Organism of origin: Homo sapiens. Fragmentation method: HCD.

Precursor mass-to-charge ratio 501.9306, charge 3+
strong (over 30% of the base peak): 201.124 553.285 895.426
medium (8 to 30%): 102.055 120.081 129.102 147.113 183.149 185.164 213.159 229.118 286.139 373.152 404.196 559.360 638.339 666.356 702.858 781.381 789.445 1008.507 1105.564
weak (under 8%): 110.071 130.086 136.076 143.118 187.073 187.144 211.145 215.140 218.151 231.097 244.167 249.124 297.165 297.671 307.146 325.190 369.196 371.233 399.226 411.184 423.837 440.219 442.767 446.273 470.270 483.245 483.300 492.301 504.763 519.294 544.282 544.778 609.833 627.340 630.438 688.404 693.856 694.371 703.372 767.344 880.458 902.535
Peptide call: VEGLPINDFSREK (prob. 99%)
Mods: none | Molecular formula: C66H106N18O22 | Error: -2.0 ppm | From protein: Malate dehydrogenase, cytoplasmic (MDH1, P40925) | Species: Homo sapiens | Precursor neutral mass: 1502.770 Da | Stretches of unproven order: S10-E12
Explained peaks:
y1: 147.113
y4: 519.294
y5: 666.356
y6: 781.381
y7: 895.426
y8: 1008.507
y8^2: 504.763
y9: 1105.564
y9^2: 553.285
y10^2: 609.833
y11^2: 638.339
y12^2: 702.858
b2: 229.118
b3: 286.139
b4: 399.226
y1-H2O: 129.102
y1-NH3: 130.086
y9-H2O^2: 544.282
y9-NH3^2: 544.778
y12-H2O^2: 693.856
a2: 201.124
internal LP-CO: 183.149
internal EG: 187.073
internal LP: 211.145
imm. E: 102.055
imm. F: 120.081